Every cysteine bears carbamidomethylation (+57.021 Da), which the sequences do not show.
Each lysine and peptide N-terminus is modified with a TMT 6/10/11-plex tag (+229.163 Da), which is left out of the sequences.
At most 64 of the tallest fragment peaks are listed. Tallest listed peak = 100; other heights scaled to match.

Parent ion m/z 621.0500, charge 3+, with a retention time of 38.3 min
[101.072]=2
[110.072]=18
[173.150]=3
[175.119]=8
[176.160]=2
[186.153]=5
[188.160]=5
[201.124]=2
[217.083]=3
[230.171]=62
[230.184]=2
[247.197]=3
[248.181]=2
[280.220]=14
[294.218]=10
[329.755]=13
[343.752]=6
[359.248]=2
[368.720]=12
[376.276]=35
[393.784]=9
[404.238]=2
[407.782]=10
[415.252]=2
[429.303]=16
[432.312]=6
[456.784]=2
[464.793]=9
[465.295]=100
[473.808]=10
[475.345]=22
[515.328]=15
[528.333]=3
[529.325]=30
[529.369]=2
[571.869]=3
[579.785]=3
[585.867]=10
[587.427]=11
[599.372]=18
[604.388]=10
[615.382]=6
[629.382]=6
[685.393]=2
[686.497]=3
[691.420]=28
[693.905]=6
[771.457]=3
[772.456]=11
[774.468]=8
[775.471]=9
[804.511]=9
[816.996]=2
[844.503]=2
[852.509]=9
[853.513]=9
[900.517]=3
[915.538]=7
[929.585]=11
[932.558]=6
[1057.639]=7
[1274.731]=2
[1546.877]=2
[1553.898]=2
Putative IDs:
* KVQDQLSEVK, probability 99%
Mods: only the fixed ones
Elemental formula: C74[13C]12H148N17[15N]3O24
Precursor error: -0.4 ppm
Share of listed intensity explained: 62%
Stretches of unproven order: none
Peak assignments: 465.295 (b(4)²⁺); 230.171 (cleaved tag); 376.276 (y(1)); 529.325 (b(5)²⁺); 691.420 (y(4)); 475.345 (y(2)); 587.427 (b(1)); 929.585 (b(4)); 585.867 (b(6)²⁺); 407.782 (b(3)²⁺); 604.388 (y(3)); 294.218 (b(1)²⁺); 804.511 (y(5)); 915.538 (y(6)-NH3); 1057.639 (b(5)); 932.558 (y(6)); 343.752 (b(2)²⁺); 693.905 (b(8)²⁺); 615.382 (prec-NH3³⁺); 629.382 (b(7)²⁺); 217.083 (int SE); 686.497 (b(2)); 101.072 (imm. Q); 201.124 (int LS); 685.393 (b(8)-NH3²⁺); 456.784 (b(4)-NH3²⁺); 359.248 (y(1)-NH3)

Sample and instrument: Species: Mus musculus. Recorded for this sample: material: skeletal muscle. Enzymatic digestion was performed using trypsin. For these measurements the instrument was Q Exactive HF.